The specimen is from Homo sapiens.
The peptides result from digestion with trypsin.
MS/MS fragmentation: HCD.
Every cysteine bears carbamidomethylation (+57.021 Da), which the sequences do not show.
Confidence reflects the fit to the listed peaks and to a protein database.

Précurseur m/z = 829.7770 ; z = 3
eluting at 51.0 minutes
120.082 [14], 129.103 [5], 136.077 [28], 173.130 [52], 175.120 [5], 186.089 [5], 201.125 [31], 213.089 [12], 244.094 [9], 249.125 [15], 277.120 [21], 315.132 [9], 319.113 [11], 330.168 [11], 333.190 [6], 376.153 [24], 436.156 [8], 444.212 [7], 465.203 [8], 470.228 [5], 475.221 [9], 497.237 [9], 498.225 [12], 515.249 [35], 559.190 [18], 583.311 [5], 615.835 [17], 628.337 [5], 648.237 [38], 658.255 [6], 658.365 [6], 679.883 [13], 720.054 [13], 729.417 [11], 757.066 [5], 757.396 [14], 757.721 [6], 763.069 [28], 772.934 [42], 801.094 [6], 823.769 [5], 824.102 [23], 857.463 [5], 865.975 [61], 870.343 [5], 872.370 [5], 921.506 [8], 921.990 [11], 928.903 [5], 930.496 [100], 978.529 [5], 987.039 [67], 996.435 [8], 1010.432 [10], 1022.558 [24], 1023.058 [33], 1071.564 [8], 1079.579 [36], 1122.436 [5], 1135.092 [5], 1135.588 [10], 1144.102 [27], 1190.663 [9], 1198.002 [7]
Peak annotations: 173.130 (a2+), 175.120 (y1+), 186.089 (int. NA), 201.125 (b2+), 244.094 (int. EN), 315.132 (int. ENA), 330.168 (b3+), 333.190 (y3+), 444.212 (b4+), 497.237 (b5-H2O+), 498.225 (b5-NH3+), 515.249 (b5+), 615.835 (y11++), 628.337 (b6+), 679.883 (y12++), 720.054 (y19+++), 729.417 (y13++), 763.069 (y20+++), 772.934 (y14++), 823.769 (parent-H2O+++), 824.102 (parent-NH3+++), 857.463 (y15-NH3++), 865.975 (y15++), 921.990 (y16-NH3++), 930.496 (y16++), 978.529 (y17-NH3++), 987.039 (y17++), 1022.558 (y18++), 1023.058 (y18++ isotope), 1079.579 (y19++), 1135.092 (y20-H2O++), 1135.588 (y20-NH3++), 1144.102 (y20++)
Match: SLENAIEWSVKSGQIRNLESAR, probability 99%
Monoisotopic mass: 2486.2877 Da
Bonds covered: 12 of 21
Organism: Homo sapiens
Residues whose order the peaks leave open: S1-L2, S12-E19, S20-A21